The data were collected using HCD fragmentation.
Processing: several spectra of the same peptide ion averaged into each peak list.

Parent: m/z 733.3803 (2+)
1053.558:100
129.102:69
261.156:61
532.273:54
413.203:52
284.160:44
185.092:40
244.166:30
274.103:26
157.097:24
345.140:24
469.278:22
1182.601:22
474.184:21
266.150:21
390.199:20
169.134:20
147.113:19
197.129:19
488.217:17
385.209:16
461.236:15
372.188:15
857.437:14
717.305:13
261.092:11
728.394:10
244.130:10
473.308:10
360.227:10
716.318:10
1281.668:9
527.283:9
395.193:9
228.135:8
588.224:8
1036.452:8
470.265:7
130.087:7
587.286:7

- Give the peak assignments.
  147.11 is y1 +K, 244.17 is y2 +P, 469.28 is y4 +PQ, 728.39 is y7 +STA, 857.44 is y8 +Q[+0.9840], 1053.56 is y10 +PV, 527.28 is y10 2+, 1182.60 is y11 +E, 1281.67 is y12 +V, 185.09 is b2 +SP, 284.16 is b3 +V, 413.20 is b4 +E, 129.10 is y1-H2O, 130.09 is y1-NH3, 266.15 is b3-H2O, 395.19 is b4-H2O, 157.10 is a2, 385.21 is a4, 169.13 is int. PV-CO, 197.13 is int. PV

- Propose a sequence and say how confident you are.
  SPVEPVQ[+0.9840]STAPQPK
ID confidence: 0.98

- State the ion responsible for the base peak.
  The m/z 1053.558 peak is y10, meaning the last 10 residues (PVQSTAPQPK), charge 1+.

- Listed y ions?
  y1, y2, y4, y7, y8, y10, y11 and y12.

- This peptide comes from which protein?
  Outer membrane lipoprotein RcsF (rcsF, P69411), residues 22 to 35.